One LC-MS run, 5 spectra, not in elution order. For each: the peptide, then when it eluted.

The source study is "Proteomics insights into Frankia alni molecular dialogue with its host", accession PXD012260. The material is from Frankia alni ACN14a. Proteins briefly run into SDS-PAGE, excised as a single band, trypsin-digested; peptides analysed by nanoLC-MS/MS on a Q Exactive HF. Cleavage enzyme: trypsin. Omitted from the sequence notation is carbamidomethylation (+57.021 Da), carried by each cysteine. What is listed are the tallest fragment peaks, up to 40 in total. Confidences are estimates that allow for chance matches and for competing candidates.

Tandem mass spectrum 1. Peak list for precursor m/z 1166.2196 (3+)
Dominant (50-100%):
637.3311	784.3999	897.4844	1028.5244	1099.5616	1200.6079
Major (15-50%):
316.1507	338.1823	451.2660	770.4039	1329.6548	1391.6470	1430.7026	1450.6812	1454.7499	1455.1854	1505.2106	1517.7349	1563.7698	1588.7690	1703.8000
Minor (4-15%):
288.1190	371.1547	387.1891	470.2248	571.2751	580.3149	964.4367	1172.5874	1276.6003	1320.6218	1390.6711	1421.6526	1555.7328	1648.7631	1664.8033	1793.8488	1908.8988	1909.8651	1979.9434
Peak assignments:
338.18	y2
451.27	y3
580.31	y4
637.33	y5
784.40	y6
897.48	y7
1028.52	y8
1099.56	y9
1200.61	y10
1329.65	y11
1430.70	y12
1517.73	y13
1588.77	y14
1703.80	y15
1276.60	y22^2
1390.67	y24^2
1505.21	y27^2
1555.73	y28^2
1648.76	y30^2
316.15	b3
387.19	b4
1172.59	b12
1450.68	b14
1563.77	b15
1664.80	b16
1793.85	b17
1908.90	b18
1979.94	b19
470.22	b5-H2O
571.28	b6-H2O
1421.65	b27-H2O^2
288.12	int(TDA)
Proposed peptide: VTDATTGAEVARYDLTEDASTETAMIFGELYR
Match confidence: secure
Elution time: 59.4 minutes

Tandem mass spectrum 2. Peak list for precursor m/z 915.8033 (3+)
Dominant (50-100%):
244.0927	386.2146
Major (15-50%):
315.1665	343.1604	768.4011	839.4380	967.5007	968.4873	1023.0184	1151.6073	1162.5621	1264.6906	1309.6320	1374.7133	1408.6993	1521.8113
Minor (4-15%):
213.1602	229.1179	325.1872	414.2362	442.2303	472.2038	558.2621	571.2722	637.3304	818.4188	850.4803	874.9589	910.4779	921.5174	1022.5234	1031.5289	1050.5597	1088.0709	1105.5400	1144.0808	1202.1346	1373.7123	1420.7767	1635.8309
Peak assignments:
386.21	y3
558.26	y5
768.40	y7
839.44	y8
968.49	y9
1105.54	y10
1162.56	y11
1309.63	y12
1408.70	y13
1635.83	y15
818.42	y15^2
874.96	y16^2
910.48	y17^2
967.50	y18^2
1031.53	y19^2
1088.07	y20^2
1202.13	y22^2
244.09	b3
343.16	b4
442.23	b5
571.27	b6
1022.52	y19-H2O^2
1023.02	y19-NH3^2
1144.08	y21-NH3^2
315.17	a4
414.24	a5
213.16	int(IV)
229.12	int(VE)
Proposed peptide: GADVVELQNALNIVFGHEAPIGDPNR
Match confidence: secure
Elution time: 60.0 minutes

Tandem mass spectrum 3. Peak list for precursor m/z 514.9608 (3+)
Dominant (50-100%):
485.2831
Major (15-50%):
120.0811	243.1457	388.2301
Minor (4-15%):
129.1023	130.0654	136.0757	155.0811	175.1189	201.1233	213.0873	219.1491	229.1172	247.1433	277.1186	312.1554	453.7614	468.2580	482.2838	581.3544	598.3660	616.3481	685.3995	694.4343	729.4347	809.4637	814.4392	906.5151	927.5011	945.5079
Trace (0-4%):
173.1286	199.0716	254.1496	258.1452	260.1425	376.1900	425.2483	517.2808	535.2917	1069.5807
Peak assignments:
175.12	y1
388.23	y4
485.28	y5
243.15	y5^2
598.37	y6
685.40	y7
814.44	y8
260.14	b2
517.28	b5
616.35	b6
729.43	b7
945.51	b9
468.26	y5-NH3
927.50	b9-H2O
155.08	int(PG)
173.13	int(SL-CO)
201.12	int(SL)
254.15	int(PGV)
258.15	int(VSA)
Proposed peptide: MKVSAVLESLPGVGR
Match confidence: secure
Probable second peptide in the scan: VFEVYPDIVHVAR (3+), giving b2 247.14, y4 482.28, y5 581.35, y6 694.43, y7 809.46, y8 906.52, y9 1069.58
Elution time: 50.0 minutes

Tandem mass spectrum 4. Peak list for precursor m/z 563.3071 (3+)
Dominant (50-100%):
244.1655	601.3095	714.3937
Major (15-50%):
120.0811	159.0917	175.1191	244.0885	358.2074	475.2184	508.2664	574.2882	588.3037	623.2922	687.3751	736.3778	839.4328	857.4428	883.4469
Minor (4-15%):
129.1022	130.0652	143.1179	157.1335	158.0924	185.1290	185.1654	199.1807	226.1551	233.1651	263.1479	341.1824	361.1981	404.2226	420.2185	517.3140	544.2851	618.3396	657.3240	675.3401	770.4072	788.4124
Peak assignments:
244.17	y2
544.29	y4
601.31	y5
714.39	y6
358.21	b3
588.30	b5
687.38	b6
788.41	b7
129.10	y1-H2O
226.16	y2-H2O
341.18	y3-NH3
770.41	b7-H2O
857.44	b8-H2O
475.22	int(PFTE)
574.29	int(PFTEV)
120.08	Imm-F
159.09	Imm-W
Proposed peptide: IPFTEVTSVIGWNPK
Match confidence: secure
Probable second peptide in the scan: GGEFLDFWR (2+), giving y1 175.12, y2 361.20, y3 508.27, y4 623.29, y5 736.38, y6 883.45
Elution time: 57.1 minutes

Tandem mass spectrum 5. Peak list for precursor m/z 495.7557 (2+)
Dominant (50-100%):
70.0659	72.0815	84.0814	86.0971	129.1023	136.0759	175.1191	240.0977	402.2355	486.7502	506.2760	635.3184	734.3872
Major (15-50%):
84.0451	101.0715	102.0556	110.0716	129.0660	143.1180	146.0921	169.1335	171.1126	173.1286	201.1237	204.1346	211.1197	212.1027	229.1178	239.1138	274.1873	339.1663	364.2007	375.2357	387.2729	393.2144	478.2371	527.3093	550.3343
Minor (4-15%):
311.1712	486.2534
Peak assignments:
175.12	y1
375.24	y3
506.28	y4
635.32	y5
734.39	y6
239.11	b2-H2O
240.10	b2-NH3
339.17	b3-NH3
101.07	a1
486.75	precursor-H2O^2
173.13	int(SL-CO)
201.12	int(SL)
229.12	int(VE)
72.08	Imm-V
84.05	Imm-E-H2O
86.10	Imm-L/I
102.06	Imm-E
Proposed peptide: QQVEMSLR
Match confidence: secure
Elution time: 28.3 minutes